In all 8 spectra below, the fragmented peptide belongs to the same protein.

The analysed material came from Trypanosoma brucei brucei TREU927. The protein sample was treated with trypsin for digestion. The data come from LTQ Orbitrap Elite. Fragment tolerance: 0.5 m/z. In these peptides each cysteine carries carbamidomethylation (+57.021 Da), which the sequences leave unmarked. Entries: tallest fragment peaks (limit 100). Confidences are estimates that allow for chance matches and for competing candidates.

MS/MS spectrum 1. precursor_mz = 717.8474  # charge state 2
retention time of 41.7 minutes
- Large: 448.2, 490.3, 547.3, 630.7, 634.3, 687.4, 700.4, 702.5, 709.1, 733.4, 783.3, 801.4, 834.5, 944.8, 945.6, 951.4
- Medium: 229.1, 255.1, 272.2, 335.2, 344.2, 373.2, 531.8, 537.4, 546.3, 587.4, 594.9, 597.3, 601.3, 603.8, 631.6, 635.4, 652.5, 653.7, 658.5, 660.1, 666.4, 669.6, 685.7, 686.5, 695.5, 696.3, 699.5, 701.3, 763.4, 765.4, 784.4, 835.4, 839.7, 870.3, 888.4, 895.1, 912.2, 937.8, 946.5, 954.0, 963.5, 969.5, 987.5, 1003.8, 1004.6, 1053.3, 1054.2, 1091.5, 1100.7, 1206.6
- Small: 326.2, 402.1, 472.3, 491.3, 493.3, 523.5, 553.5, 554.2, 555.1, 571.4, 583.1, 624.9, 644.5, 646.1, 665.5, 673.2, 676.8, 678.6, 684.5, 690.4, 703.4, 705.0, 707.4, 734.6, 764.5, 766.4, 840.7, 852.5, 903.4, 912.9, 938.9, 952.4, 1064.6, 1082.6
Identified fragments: 335.2 [y2 +CR] | 448.2 [y3 +L] | 547.3 [y4 +V] | 634.3 [y5 +S] | 733.4 [y6 +V] | 834.5 [y7 +T] | 963.5 [y8 +E] | 1091.5 [y9 +Q] | 546.3 [y9^2] | 1206.6 [y10 +D] | 229.1 [b2 +DL] | 344.2 [b3 +D] | 472.3 [b4 +Q] | 601.3 [b5 +E] | 801.4 [b7 +TV] | 888.4 [b8 +S] | 987.5 [b9 +V] | 1100.7 [b10 +L] | 537.4 [y9-18^2] | 594.9 [y10-18^2] | 326.2 [b3-18] | 783.3 [b7-18] | 870.3 [b8-18] | 969.5 [b9-18] | 709.1 [prec-18^2] | 635.4 [y5+i] | 734.6 [y6+i] | 835.4 [y7+i]
Interpretation: DLDQETVSVLCR (99%)

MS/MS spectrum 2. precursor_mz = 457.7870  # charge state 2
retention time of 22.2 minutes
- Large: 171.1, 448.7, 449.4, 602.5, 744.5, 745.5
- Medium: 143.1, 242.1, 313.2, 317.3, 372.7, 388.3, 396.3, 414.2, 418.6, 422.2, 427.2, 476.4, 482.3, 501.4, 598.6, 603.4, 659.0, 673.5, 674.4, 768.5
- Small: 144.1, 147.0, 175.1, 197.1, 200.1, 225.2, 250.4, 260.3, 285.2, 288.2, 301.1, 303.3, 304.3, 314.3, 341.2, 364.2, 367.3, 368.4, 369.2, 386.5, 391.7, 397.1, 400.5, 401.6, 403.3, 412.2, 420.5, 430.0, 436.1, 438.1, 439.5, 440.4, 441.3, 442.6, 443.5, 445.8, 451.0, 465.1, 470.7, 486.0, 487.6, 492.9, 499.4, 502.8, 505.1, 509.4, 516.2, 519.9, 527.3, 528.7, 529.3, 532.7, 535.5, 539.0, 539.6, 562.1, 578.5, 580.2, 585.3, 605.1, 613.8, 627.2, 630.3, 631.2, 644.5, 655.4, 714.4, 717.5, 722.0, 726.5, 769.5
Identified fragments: 317.3 [y3 +GLK] | 388.3 [y4 +A] | 501.4 [y5 +L] | 602.5 [y6 +T] | 673.5 [y7 +A] | 744.5 [y8 +A] | 171.1 [b2 +AV] | 242.1 [b3 +A] | 313.2 [b4 +A] | 414.2 [b5 +T] | 527.3 [b6 +L] | 768.5 [b9 +AGL] | 726.5 [y8-18] | 396.3 [b5-18] | 509.4 [b6-18] | 143.1 [a2] | 285.2 [a4] | 448.7 [prec-18^2] | 397.1 [b5-18+i] | 603.4 [y6+i] | 674.4 [y7+i] | 745.5 [y8+i] | 769.5 [b9+i]
Interpretation: AVAATLAGLK (99%)

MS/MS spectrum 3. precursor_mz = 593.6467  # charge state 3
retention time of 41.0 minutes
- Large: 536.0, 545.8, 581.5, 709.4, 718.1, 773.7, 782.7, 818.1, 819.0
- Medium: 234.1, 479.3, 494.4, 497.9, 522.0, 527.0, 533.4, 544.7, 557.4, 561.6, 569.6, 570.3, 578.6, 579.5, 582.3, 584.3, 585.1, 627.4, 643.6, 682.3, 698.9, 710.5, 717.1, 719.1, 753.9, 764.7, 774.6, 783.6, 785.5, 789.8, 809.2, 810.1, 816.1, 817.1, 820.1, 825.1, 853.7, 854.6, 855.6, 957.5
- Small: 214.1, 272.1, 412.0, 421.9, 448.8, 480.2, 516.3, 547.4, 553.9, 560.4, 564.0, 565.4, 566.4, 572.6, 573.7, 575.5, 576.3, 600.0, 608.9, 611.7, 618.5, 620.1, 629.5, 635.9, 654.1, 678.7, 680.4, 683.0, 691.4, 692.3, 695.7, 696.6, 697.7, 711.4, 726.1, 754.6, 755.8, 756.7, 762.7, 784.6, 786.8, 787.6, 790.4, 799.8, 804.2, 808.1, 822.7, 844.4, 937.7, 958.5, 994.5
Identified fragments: 234.1 [y2 +SK] | 494.4 [y4 +FI] | 581.5 [y5 +S] | 709.4 [y6 +Q] | 994.5 [y9 +GDI] | 627.4 [b7] | 785.5 [b9 +SA] | 957.5 [b11 +GD] | 479.3 [b11^2] | 536.0 [b12^2 +I] | 717.1 [b15^2 +QSF] | 773.7 [b16^2 +I] | 691.4 [y6-18] | 582.3 [y5+i] | 710.5 [y6+i] | 958.5 [b11+i]
Interpretation: GGLKGDVSAGDIQSFISK (99%)

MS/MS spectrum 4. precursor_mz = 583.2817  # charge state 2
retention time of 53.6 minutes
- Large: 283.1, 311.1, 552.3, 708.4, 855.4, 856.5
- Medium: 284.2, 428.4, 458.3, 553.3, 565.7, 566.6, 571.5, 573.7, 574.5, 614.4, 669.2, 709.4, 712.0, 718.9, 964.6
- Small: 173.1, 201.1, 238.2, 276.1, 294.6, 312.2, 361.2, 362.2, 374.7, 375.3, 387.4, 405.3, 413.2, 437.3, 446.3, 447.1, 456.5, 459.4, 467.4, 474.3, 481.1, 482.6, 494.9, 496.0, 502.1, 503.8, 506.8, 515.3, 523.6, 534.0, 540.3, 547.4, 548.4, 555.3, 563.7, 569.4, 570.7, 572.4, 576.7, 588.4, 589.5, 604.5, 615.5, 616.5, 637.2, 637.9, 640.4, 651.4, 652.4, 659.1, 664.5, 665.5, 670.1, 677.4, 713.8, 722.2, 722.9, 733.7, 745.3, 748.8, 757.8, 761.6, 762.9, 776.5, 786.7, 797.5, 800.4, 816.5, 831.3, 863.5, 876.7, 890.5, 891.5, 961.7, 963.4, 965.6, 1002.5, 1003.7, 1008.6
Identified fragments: 405.3 [y3 +EEK] | 552.3 [y4 +F] | 651.4 [y5 +V] | 708.4 [y6 +G] | 855.4 [y7 +F] | 1002.5 [y8 +F] | 311.1 [b2 +YF] | 458.3 [b3 +F] | 614.4 [b5 +GV] | 890.5 [b7 +FE] | 283.1 [a2] | 459.4 [b3+i] | 553.3 [y4+i] | 652.4 [y5+i] | 709.4 [y6+i] | 856.5 [y7+i] | 891.5 [b7+i] | 1003.7 [y8+i]
Interpretation: YFFGVFEEK (99%)

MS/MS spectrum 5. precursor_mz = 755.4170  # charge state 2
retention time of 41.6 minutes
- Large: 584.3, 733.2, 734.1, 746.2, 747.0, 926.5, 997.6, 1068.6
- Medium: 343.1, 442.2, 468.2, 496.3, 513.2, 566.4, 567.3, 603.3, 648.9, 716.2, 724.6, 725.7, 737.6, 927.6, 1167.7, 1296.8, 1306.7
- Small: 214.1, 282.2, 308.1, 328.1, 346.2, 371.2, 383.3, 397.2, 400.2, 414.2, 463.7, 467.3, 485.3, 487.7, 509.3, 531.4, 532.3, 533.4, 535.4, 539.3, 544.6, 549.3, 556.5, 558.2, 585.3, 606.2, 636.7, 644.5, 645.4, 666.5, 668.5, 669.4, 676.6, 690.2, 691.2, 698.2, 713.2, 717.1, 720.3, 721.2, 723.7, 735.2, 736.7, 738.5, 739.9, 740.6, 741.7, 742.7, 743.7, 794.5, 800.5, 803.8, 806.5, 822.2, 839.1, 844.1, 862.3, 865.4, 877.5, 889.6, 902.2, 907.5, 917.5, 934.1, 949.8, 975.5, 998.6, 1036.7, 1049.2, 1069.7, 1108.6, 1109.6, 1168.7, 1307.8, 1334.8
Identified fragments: 346.2 [y4] | 603.3 [y6 +EQ] | 926.5 [y9 +PLL] | 997.6 [y10 +A] | 1068.6 [y11 +A] | 1167.7 [y12 +V] | 1296.8 [y13 +E] | 648.9 [y13^2] | 343.1 [b3 +NVE] | 442.2 [b4 +V] | 513.2 [b5 +A] | 584.3 [b6 +A] | 794.5 [b8 +PL] | 907.5 [b9 +L] | 1036.7 [b10 +E] | 1306.7 [b13 +QAA] | 496.3 [b5-17] | 566.4 [b6-18] | 567.3 [b6-17] | 414.2 [a4] | 485.3 [a5] | 746.2 [prec-18^2] | 927.6 [y9+i] | 998.6 [y10+i] | 1069.7 [y11+i] | 1168.7 [y12+i] | 1307.8 [b13+i]
Interpretation: NVEVAAPLLEQAAGK (99%)

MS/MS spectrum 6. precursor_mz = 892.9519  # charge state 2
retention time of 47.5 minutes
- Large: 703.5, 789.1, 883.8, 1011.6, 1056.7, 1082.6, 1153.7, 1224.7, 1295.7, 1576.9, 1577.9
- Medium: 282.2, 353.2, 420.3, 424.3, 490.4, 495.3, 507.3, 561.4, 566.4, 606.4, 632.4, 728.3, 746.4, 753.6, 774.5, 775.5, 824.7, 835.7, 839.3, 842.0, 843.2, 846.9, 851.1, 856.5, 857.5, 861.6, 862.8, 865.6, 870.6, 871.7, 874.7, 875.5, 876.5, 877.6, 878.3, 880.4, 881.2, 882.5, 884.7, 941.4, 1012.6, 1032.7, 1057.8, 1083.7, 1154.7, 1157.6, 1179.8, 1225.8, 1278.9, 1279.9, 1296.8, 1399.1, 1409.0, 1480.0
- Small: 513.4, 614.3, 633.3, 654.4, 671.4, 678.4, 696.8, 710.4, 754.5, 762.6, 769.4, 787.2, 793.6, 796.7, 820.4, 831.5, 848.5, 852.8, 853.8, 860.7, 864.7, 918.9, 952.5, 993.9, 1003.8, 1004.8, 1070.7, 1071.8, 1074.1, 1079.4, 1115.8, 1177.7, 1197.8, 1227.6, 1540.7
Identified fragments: 420.3 [y4] | 507.3 [y5 +S] | 606.4 [y6 +V] | 753.6 [y7 +F] | 882.5 [y8 +E] | 1011.6 [y9 +E] | 1082.6 [y10 +A] | 1153.7 [y11 +A] | 1224.7 [y12 +A] | 1295.7 [y13 +A] | 1480.0 [y15 +AL] | 1576.9 [y16 +P] | 789.1 [y16^2] | 824.7 [y17^2 +A] | 490.4 [b5] | 561.4 [b6 +A] | 632.4 [b7 +A] | 703.5 [b8 +A] | 774.5 [b9 +A] | 1032.7 [b11 +EE] | 1179.8 [b12 +F] | 865.6 [y8-17] | 633.3 [b7+i] | 754.5 [y7+i] | 775.5 [b9+i] | 1012.6 [y9+i] | 1083.7 [y10+i] | 1154.7 [y11+i] | 1225.8 [y12+i] | 1296.8 [y13+i] | 1577.9 [y16+i]
Interpretation: HAPALAAAAEEFVSSSAR (99%)

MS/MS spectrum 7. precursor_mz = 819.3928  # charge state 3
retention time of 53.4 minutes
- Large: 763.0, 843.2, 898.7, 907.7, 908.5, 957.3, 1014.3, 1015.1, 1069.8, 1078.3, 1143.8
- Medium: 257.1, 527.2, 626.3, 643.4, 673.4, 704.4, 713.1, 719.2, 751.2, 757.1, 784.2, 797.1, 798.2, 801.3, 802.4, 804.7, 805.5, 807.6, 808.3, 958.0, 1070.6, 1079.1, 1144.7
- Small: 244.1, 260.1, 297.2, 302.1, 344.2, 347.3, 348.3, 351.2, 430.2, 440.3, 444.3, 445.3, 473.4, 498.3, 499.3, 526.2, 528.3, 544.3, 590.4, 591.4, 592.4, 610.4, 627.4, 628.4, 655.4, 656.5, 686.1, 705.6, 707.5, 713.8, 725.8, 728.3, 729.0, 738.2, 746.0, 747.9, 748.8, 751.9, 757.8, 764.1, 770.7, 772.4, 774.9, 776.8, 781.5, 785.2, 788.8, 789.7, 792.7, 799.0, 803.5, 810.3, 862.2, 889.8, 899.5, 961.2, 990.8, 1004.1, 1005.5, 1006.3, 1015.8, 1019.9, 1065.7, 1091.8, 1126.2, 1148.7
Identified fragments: 655.4 [y5] | 843.2 [y14^2] | 907.7 [y15^2 +E] | 957.3 [y16^2 +V] | 1014.3 [y17^2 +N] | 1078.3 [y18^2 +Q] | 1143.8 [y19^2 +M] | 763.0 [y19^3] | 302.1 [b3 +GLM] | 430.2 [b4 +Q] | 544.3 [b5 +N] | 643.4 [b6 +V] | 772.4 [b7 +E] | 898.7 [y15-18^2] | 713.1 [y18-18^3] | 626.3 [b6-17] | 627.4 [b6-17+i]
Interpretation: GLMQNVETQSLDEQVEHELEK (99%)

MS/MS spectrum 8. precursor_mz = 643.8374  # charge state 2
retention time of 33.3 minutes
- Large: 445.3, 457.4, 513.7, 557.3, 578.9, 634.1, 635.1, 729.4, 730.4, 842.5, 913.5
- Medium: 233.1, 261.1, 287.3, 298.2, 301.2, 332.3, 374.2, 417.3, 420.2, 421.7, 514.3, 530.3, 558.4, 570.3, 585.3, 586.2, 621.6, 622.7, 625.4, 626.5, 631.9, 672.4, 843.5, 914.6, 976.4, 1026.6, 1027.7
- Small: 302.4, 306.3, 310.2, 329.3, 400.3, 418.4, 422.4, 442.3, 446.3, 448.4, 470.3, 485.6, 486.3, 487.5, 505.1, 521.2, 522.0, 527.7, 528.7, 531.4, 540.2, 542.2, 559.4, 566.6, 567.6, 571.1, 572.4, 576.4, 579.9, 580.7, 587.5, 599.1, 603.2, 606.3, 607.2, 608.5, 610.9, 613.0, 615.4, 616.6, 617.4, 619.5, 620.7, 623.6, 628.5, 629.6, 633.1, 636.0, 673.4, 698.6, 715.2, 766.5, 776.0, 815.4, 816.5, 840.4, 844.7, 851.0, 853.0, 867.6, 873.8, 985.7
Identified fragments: 306.3 [y2 +MR] | 420.2 [y3 +N] | 557.3 [y4 +H] | 672.4 [y5 +D] | 729.4 [y6 +G] | 842.5 [y7 +L] | 913.5 [y8 +A] | 457.4 [y8^2] | 1026.6 [y9 +L] | 513.7 [y9^2] | 570.3 [y10^2 +L] | 261.1 [b2 +FL] | 374.2 [b3 +L] | 445.3 [b4 +A] | 615.4 [b6 +LG] | 867.6 [b8 +DH] | 233.1 [a2] | 635.1 [prec-18^2] | 446.3 [b4+i] | 673.4 [y5+i] | 843.5 [y7+i] | 914.6 [y8+i] | 1027.7 [y9+i]
Interpretation: FLLALGDHNMR (99%)

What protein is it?
Mitochondrial RNA binding complex 1 subunit (27H14.10, Q585T1).

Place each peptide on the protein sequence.
AVAATLAGLK (101-110), HAPALAAAAEEFVSSSAR (132-149), DLDQETVSVLCR (263-274), GGLKGDVSAGDIQSFISK (313-330), FLLALGDHNMR (414-424), GLMQNVETQSLDEQVEHELEK (458-478), YFFGVFEEK (647-655), NVEVAAPLLEQAAGK (811-825).

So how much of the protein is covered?
Covered residues: 114/872 (13%).